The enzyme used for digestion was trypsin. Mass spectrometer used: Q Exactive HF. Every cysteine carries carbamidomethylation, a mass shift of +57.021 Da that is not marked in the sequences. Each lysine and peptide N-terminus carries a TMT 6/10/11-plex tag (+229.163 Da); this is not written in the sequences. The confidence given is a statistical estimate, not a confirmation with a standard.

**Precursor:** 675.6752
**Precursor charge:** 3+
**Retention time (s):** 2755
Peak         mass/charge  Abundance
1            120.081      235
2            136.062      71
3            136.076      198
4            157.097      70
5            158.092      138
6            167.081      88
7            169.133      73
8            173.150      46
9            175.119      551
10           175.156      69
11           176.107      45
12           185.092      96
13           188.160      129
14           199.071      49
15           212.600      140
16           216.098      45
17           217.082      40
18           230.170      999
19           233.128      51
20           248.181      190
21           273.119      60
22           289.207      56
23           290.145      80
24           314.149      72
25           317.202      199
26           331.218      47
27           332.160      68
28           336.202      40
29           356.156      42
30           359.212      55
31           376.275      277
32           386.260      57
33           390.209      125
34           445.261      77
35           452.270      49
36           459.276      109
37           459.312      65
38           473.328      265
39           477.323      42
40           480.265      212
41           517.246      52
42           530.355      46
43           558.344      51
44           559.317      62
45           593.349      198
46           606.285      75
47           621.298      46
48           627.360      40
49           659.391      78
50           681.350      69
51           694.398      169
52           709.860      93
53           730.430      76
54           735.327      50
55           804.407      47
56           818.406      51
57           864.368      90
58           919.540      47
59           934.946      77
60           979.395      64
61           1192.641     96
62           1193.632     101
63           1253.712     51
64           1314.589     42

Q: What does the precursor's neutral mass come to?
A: Neutral mass = 3 × (m/z − 1.00728) = 2024.004 Da.

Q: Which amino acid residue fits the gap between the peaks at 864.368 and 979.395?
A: gap=115.027; residue=aspartate (D); residue mass=115.027

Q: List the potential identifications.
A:
#1 SYLTPVRDEESESQR | 99%

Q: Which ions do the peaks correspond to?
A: 136.076 imm Y; 158.092 y1-NH3; 175.119 y1; 230.170 intact tag; 289.207 a1; 317.202 b1; 390.209 y3; 452.270 a2; 480.265 b2; 593.349 b3; 606.285 y5; 694.398 b4; 735.327 y6; 818.406 b12++; 864.368 y7; 979.395 y8; 1314.589 y11-NH3

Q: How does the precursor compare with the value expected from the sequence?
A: The calculated m/z comes out at 675.6744, for an error of +1.2 ppm.